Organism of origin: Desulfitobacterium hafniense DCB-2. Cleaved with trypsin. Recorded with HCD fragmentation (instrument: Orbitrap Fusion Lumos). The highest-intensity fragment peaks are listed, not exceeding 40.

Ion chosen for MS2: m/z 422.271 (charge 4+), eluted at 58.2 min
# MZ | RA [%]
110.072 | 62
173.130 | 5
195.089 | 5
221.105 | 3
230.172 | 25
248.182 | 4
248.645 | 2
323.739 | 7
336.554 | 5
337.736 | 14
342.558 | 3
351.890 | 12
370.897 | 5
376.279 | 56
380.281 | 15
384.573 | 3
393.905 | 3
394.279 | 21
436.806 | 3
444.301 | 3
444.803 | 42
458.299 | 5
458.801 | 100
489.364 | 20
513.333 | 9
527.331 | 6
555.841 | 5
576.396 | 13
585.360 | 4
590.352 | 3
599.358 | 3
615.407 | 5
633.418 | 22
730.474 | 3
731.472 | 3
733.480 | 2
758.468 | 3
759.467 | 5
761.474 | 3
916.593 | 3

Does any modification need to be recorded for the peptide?
Yes, specifically a TMT 6/10/11-plex tag on the N-terminus, a TMT 6/10/11-plex tag on K2 and a TMT 6/10/11-plex tag on K9.

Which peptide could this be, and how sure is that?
{"[TMT6plex]-SK[TMT6plex]LEHGSIK[TMT6plex]": "99%"}

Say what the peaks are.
[(376.279, "y1"), (489.364, "y2"), (576.396, "y3"), (633.418, "y4"), (337.736, "b2^2"), (394.279, "b3^2"), (916.593, "b4"), (458.801, "b4^2"), (527.331, "b5^2"), (351.890, "b5^3"), (555.841, "b6^2"), (370.897, "b6^3"), (599.358, "b7^2"), (615.407, "y4-H2O"), (590.352, "b7-H2O^2"), (195.089, "HG internal"), (110.072, "imm H"), (230.172, "cleaved tag")]

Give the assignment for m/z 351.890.
m/z 351.890 is identified as b5^3, representing the first 5 residues (SKLEH), charge 3+.

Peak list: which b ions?
b2, b3, b4, b5, b6 and b7.